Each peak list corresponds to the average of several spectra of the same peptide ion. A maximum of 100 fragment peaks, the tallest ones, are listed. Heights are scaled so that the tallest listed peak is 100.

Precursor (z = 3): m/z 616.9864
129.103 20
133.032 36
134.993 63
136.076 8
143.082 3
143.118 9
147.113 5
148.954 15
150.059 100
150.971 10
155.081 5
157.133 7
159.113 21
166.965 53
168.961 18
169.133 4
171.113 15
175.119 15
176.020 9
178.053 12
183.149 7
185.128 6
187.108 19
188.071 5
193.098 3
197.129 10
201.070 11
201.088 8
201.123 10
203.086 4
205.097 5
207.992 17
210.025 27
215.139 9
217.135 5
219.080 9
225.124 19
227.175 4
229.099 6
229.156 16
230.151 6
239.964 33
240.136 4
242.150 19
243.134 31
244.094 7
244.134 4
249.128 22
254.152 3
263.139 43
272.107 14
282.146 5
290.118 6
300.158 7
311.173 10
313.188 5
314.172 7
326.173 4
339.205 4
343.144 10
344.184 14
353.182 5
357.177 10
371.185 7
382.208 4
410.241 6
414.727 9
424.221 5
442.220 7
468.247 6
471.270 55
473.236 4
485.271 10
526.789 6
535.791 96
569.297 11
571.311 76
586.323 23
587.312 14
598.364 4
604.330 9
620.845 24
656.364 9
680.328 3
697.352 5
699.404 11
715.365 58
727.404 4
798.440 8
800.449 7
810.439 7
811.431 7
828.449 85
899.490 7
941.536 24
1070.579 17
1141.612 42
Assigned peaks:
- 150.059: y1
- 249.128: y2
- 243.134: b2
- 344.184: b3
- 715.365: b6
- 828.449: b7
- 414.727: b7^2+
- 941.536: b8
- 471.270: b8^2+
- 1070.579: b9
- 535.791: b9^2+
- 1141.612: b10
- 571.311: b10^2+
- 620.845: b11^2+
- 656.364: b12^2+
- 225.124: b2-H2O
- 326.173: b3-H2O
- 569.297: b5-H2O
- 697.352: b6-H2O
- 810.439: b7-H2O
- 526.789: b9-H2O^2+
- 215.139: a2
- 800.449: a7
- 143.082: internal AA
- 143.118: internal AV-CO
- 159.113: internal SV-CO
- 171.113: internal AV
- 187.108: internal SV
- 201.070: internal MS-H2O
- 201.088: internal EA
- 203.086: internal AM
- 219.080: internal MS
- 227.175: internal II
- 230.151: internal TK
- 242.150: internal QI
- 244.094: internal DQ
- 244.134: internal KD
- 272.107: internal AMS-H2O
- 282.146: internal EAV-H2O
- 290.118: internal AMS
- 300.158: internal EAV
- 313.188: internal AVAA
- 314.172: internal IEA
- 357.177: internal DQI
- 473.236: internal TKDQ
- 485.271: internal KDQI
- 811.431: b7-H2O isotope
Shortlist:
#1 [Acetyl]-SITKDQIIEAVAAMSVM - 99%
PTMs: acetylation on the N-terminus | Monoisotopic mass: 1847.9373 Da | Bond coverage: 11 of 16 | Source protein: Large ribosomal subunit protein bL12 (rplL, P0A7K2) | Protein positions: 2-18 | Protein's organism: Escherichia coli

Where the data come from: The sample under study is from Escherichia coli. These are HCD spectra.